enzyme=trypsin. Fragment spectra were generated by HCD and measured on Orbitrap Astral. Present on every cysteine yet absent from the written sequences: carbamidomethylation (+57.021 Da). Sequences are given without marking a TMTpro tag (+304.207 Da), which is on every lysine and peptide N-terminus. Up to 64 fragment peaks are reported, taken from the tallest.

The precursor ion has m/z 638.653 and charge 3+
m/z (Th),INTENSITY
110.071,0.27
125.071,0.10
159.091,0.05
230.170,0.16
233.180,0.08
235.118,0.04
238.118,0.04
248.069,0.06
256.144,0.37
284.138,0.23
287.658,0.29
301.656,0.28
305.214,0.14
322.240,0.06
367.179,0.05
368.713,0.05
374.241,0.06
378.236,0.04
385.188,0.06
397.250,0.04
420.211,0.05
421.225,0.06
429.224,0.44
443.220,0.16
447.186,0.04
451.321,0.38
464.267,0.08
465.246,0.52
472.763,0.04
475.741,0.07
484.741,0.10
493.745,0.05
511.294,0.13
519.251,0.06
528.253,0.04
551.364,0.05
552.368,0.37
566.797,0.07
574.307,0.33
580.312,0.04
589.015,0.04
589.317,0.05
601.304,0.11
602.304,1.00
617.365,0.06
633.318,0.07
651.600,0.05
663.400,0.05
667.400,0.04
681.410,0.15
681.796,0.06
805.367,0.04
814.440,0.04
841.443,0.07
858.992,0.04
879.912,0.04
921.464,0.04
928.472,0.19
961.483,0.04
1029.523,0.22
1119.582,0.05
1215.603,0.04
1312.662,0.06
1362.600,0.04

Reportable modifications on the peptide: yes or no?
Nope.

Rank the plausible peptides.
CHPWTSCETK
Certainty: 99%
Lower-ranked matches: nothing close

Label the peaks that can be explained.
imm. H at 110.071 | imm. W at 159.091 | internal HP at 235.118 | internal SC at 248.069 | internal PW-CO at 256.144 | internal PW at 284.138 | b2++ at 301.656 | whole tag at 305.214 | internal PWT-H2O at 367.179 | internal PWT at 385.188 | y4++ at 421.225 | b4++ at 443.220 | y1 at 451.321 | b1 at 465.246 | b5-H2O++ at 484.741 | b5++ at 493.745 | b6-H2O++ at 528.253 | y2 at 552.368 | a2 at 574.307 | b2 at 602.304 | y3-H2O at 663.400 | y3 at 681.410 | b8++ at 681.796 | y4 at 841.443 | y5 at 928.472 | y6 at 1029.523 | y7 at 1215.603 | y8 at 1312.662 | b8 at 1362.600

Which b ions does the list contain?
b1, b2, b4, b5 and b8.

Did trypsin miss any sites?
Missed cleavages: none.

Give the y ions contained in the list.
y1, y2, y3, y4, y5, y6, y7 and y8.

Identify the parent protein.
Tumor necrosis factor receptor superfamily member 5 (CD40, P25942), residues 161 to 170.